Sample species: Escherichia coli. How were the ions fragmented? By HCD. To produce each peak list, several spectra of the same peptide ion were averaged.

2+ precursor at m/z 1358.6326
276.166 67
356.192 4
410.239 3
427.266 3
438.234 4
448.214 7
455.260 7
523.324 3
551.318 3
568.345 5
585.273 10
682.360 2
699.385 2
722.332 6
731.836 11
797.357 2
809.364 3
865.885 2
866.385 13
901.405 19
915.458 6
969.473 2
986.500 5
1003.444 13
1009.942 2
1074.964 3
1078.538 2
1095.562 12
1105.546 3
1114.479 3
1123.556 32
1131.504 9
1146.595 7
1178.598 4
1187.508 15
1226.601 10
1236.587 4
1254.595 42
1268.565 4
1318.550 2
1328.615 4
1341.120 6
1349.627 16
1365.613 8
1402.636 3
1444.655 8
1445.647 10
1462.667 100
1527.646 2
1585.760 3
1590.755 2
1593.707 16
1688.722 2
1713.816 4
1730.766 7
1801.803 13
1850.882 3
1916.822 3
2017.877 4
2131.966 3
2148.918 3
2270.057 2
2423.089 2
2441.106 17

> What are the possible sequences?
AGLNVLMTDAHMPPHQHGSHHGDTR 0.99

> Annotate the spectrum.
276.166 -> y2+, 356.192 -> b4+, 427.266 -> a5+, 438.234 -> b5-NH3+, 448.214 -> y4+, 455.260 -> b5+, 551.318 -> b6-NH3+, 568.345 -> b6+, 585.273 -> y5+, 682.360 -> b7-NH3+, 699.385 -> b7+, 722.332 -> y6+, 731.836 -> y13++, 797.357 -> y14++, 809.364 -> y7+, 865.885 -> y15++, 866.385 -> y8+, 901.405 -> y16++, 915.458 -> b9+, 969.473 -> b10-NH3+, 986.500 -> b10+, 1003.444 -> y9+, 1074.964 -> y19++, 1095.562 -> a11+, 1105.546 -> b11-H2O+, 1114.479 -> y10-NH3+, 1123.556 -> b11+, 1131.504 -> y10+, 1226.601 -> a12+, 1236.587 -> b12-H2O+, 1254.595 -> b12+, 1268.565 -> y11+, 1349.627 -> prec-H2O++, 1365.613 -> y12+, 1444.655 -> y13-H2O+, 1445.647 -> y13-NH3+, 1462.667 -> y13+, 1585.760 -> b15+, 1593.707 -> y14+, 1713.816 -> b16+, 1730.766 -> y15+, 1801.803 -> y16+, 1850.882 -> b17+, 1916.822 -> y17+, 2017.877 -> y18+, 2148.918 -> y19+, 2423.089 -> b23-H2O+, 2441.106 -> b23+

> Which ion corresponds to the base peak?
m/z 1462.667 is due to y13+, that is, the last 13 residues (PPHQHGSHHGDTR), charge 1+.

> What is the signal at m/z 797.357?
What appears at m/z 797.357 is y14++, namely the last 14 residues (MPPHQHGSHHGDTR), charge 2+.